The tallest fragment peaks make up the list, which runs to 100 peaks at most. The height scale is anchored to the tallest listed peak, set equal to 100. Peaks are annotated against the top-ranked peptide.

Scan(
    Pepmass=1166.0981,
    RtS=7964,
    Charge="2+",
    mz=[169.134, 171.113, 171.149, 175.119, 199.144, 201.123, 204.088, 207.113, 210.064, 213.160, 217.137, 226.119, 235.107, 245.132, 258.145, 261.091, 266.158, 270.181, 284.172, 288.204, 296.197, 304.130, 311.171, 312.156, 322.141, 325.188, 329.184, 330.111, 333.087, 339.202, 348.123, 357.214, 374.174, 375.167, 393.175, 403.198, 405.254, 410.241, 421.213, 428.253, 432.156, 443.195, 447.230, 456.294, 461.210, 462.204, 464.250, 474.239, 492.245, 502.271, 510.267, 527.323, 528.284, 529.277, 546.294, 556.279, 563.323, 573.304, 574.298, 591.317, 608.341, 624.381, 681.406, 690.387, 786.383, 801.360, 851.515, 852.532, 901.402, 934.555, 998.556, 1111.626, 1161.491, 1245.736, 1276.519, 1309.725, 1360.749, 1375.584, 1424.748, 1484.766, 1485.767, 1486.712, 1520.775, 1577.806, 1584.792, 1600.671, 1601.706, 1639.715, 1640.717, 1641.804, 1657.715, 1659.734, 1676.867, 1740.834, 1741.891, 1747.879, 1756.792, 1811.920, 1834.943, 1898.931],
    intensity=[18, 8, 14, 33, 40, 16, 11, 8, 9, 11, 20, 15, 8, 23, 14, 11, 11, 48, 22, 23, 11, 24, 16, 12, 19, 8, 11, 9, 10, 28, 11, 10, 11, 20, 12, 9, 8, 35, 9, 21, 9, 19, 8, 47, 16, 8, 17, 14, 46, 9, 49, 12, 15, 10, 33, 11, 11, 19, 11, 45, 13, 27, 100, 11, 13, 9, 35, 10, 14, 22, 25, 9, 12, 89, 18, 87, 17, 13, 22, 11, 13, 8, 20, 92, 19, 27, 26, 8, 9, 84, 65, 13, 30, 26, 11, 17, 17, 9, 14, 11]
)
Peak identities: y1 175.12, y2 288.20, y4 456.29, y5 527.32, y6 624.38, y7 681.41, y9 851.52, y10 998.56, y11 1111.63, y13 1309.73, y14 1424.75, y15 1584.79, y16 1641.80, y18 1811.92, y19 1898.93, b2 199.14, b3 270.18, b6 591.32, b7 690.39, y10-CH4SO 934.56, y13-CH4SO 1245.74, y16-CH4SO 1577.81, y19-CH4SO 1834.94, b5-H2O 502.27, b6-H2O 573.30, a2 171.15, a6 563.32, int GPA 226.12, int SAV 258.15, int AYS-H2O 304.13, int AYS 322.14, int GIGP 325.19, int GC[+57.0215]D 333.09, int IGPA 339.20, int AYSA 393.18, int VGC[+57.0215]D 432.16
First choice: VVAYSAVGC[+57.0215]DPTIM[+15.9949]GIGPAPAIR
P(correct): 0.99
Chemical formula: C102H167N27O31S2 | Precursor mass error: +2.3 ppm | Matched intensity: 51% | Bond coverage: 18 of 22 | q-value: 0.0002 | Source protein: 3-ketoacyl-CoA thiolase, mitochondrial (acaa-2, O45552) | Position in protein: 277-299 | Precursor neutral mass: 2330.182 Da | Residues whose order the peaks leave open: P11-T12, G15-I16, P20-A21

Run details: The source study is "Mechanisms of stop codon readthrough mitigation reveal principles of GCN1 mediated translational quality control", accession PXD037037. Species in the dataset: Caenorhabditis elegans and Homo sapiens. The proteins underwent trypsin digestion. Setup: Q Exactive HF, HCD.